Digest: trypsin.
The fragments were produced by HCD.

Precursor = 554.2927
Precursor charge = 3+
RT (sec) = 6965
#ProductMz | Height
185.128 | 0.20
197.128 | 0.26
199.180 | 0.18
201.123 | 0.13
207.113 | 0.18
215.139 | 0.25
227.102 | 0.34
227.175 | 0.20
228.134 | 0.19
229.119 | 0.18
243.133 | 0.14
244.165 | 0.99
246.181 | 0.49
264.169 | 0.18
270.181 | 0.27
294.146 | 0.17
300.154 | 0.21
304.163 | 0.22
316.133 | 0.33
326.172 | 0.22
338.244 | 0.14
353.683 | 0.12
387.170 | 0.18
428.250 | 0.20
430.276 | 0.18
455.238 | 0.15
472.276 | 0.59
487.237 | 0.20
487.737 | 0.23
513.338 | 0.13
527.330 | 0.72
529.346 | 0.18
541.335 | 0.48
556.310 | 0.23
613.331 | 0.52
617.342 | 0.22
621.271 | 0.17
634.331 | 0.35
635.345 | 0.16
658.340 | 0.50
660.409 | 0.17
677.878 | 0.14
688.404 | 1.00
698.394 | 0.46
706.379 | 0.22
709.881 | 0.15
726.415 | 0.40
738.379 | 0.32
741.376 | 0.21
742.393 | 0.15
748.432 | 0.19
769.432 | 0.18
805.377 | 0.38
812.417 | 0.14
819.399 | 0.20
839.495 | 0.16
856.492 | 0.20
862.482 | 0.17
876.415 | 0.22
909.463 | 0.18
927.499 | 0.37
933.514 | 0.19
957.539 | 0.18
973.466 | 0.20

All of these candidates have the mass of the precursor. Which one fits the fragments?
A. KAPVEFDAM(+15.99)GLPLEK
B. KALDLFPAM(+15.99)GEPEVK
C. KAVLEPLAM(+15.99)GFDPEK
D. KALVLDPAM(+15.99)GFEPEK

B fits best. Matched b and y ions by option: 0 for A, 11 for B, 1 for C and 0 for D.

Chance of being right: 0.99
Fragment annotation: y2 246.18 | y4 472.28 | y6 658.34 | y7 805.38 | y8 876.42 | y9 973.47 | y9²⁺ 487.24 | b4 428.25 | b5 541.34 | b6 688.40 | b8 856.49 | y7-CH4SO 741.38 | y8-CH4SO 812.42 | y9-CH4SO 909.46 | y9-CH4SO²⁺ 455.24 | a5 513.34 | a6 660.41 | ALD internal 300.15 | PAM(+15.99) internal 316.13 | PEV internal 326.17 | y9²⁺ isotope 487.74
Probable second peptide in the scan: GVLLLGPPGTGK [z=2] - b3 270.18 | y6 556.31 | y7 613.33 | y8 726.42 | y9 839.50